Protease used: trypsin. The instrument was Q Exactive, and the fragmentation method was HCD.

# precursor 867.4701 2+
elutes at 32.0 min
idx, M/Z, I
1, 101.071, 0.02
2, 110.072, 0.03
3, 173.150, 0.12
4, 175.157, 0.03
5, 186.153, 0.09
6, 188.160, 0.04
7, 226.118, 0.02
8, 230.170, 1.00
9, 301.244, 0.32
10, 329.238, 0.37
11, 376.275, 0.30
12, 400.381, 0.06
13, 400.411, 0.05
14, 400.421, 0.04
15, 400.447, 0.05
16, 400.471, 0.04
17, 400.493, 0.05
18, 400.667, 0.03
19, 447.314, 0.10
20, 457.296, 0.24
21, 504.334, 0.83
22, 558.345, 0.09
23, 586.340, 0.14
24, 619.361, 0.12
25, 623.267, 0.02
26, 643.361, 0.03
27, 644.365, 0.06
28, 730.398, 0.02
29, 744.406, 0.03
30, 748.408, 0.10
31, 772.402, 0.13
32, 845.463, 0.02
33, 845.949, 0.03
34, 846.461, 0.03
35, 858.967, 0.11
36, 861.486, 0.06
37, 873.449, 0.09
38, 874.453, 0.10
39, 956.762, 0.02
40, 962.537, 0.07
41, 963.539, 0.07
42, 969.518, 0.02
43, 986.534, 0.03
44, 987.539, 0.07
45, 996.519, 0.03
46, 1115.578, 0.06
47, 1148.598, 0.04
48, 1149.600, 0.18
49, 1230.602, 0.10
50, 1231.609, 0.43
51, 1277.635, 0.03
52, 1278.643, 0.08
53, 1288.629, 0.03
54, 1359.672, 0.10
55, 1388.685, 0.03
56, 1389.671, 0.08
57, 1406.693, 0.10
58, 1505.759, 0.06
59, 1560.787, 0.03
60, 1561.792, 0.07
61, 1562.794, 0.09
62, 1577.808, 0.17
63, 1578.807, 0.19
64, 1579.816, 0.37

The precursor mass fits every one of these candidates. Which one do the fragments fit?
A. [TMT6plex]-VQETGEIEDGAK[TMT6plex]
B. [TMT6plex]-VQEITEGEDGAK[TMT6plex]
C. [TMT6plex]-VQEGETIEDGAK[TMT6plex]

(C)
Match counts for b and y ions: 16 for A, 13 for B and 18 for C.

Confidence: 99%
Peak identities: 230.170 [intact tag], 504.334 [y3], 329.238 [b1], 301.244 [a1], 376.275 [y1], 457.296 [b2], 586.340 [b3], 772.402 [b5], 619.361 [y4], 748.408 [y5], 1230.602 [b9], 874.453 [b6 iso1], 447.314 [y2], 873.449 [b6], 558.345 [a3], 963.539 [y7 iso1], 962.537 [y7], 1115.578 [b8], 861.486 [y6], 1148.598 [y9], 744.406 [a5], 643.361 [b4], 986.534 [b7], 1388.685 [y11-17], 1277.635 [y10], 101.071 [immonium Q], 730.398 [y5-18]